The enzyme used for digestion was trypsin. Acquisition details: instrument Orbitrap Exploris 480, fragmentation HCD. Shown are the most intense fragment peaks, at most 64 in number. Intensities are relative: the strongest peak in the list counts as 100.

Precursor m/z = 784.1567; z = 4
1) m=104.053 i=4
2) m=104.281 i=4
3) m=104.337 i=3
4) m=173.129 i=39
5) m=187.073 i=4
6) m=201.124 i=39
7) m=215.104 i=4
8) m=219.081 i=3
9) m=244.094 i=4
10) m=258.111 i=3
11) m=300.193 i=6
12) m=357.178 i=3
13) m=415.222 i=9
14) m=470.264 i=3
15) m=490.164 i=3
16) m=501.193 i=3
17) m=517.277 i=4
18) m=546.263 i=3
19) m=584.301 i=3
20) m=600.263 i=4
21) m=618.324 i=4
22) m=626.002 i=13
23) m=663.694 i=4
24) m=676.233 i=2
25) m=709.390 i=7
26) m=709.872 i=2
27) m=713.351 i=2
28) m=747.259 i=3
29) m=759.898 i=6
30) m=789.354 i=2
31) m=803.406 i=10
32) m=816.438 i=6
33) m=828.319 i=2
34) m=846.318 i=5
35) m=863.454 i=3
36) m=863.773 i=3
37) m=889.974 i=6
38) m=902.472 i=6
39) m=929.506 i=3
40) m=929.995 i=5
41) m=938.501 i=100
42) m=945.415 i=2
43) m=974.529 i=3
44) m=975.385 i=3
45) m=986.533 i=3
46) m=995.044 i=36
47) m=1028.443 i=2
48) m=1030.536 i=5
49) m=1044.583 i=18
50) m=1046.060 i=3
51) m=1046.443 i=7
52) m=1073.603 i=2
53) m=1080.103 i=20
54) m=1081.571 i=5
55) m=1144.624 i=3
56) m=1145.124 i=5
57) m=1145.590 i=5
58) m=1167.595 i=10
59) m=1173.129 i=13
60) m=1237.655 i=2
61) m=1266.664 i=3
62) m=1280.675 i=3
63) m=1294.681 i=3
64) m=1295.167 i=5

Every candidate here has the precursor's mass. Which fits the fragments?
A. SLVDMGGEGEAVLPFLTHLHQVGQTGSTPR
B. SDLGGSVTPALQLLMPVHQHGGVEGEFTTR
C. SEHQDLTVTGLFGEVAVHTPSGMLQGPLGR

Option A, SLVDMGGEGEAVLPFLTHLHQVGQTGSTPR. b and y ions matched: 28 for A, 0 for B and 0 for C.

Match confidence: confident, 99%
Peaks accounted for:
y5+	517.277
y6+	618.324
y8+	803.406
y9+	902.472
y10+	1030.536
y11+	1167.595
y11++	584.301
y12+	1280.675
y14++	759.898
y15++	816.438
y16++	889.974
y17++	938.501
y17+++	626.002
y18++	995.044
y18+++	663.694
y19++	1044.583
y20++	1080.103
y21++	1144.624
y22++	1173.129
y23++	1237.655
y25++	1294.681
y25+++	863.454
b2+	201.124
b3+	300.193
b4+	415.222
b5+	546.263
b8+	789.354
b11+	1046.443
y17-NH3++	929.995
y18-NH3++	986.533
b11-H2O+	1028.443
a2+	173.129
internal GE	187.073
internal VD	215.104
internal GGE	244.094
internal GEA	258.111
internal GEAV	357.178
imm M	104.053
y21++ isotope	1145.124